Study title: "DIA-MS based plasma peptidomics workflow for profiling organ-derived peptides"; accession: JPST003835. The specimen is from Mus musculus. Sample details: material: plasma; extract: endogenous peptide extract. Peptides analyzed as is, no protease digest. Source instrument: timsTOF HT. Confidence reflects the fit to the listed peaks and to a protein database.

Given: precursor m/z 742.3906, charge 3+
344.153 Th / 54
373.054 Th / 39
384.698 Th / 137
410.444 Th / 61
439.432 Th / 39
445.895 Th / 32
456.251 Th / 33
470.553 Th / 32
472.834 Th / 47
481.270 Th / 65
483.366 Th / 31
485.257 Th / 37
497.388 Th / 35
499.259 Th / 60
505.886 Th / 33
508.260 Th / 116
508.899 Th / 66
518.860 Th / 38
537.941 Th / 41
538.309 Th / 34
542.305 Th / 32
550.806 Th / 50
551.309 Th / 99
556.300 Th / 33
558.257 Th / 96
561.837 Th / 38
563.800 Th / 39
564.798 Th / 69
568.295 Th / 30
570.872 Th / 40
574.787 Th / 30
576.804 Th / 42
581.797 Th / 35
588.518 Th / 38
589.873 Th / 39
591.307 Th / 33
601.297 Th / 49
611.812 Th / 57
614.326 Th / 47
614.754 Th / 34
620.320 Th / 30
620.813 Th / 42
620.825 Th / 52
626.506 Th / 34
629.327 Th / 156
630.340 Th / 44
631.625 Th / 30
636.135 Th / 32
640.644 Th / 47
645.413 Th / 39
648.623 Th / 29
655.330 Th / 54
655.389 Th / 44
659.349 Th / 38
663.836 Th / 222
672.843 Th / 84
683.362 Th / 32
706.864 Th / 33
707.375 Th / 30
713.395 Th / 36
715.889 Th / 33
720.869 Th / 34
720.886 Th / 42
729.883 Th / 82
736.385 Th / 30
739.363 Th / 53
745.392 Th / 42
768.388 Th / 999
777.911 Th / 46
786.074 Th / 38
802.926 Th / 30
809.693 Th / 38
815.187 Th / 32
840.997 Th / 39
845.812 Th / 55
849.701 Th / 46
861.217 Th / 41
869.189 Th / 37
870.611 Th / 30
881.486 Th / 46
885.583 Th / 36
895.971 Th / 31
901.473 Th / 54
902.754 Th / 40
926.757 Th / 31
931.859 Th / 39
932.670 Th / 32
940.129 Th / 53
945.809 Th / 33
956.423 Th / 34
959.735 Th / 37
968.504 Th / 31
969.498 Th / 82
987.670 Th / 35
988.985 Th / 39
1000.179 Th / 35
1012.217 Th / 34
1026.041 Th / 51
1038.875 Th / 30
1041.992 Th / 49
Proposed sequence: SSLNLRETNLESLPLVDTHS
Confidence: 99%
Other candidates: n/a
Calculated mass: 2224.1335 Da
Explained intensity: 44%
Protein match: Vimentin (Vim, P20152)
Position in protein: 419-438
Precursor neutral mass: 2224.150 Da
Residues whose order the peaks leave open: N4-T8, V16-D17, T18-S20
Fragment assignments:
y3: 344.153
y5: 558.257
y7: 768.388
y7²⁺: 384.698
y8: 881.486
y9: 968.504
y17²⁺: 969.498
y18²⁺: 1026.041
b8: 901.473
b9²⁺: 508.260
b10²⁺: 564.798
b11²⁺: 629.327
b12²⁺: 672.843
b14²⁺: 777.911
b9-H2O²⁺: 499.259
b10-NH3²⁺: 556.300
b11-H2O²⁺: 620.320
b11-NH3²⁺: 620.813
b12-H2O²⁺: 663.836
b13-NH3²⁺: 720.869
precursor-H2O³⁺: 736.385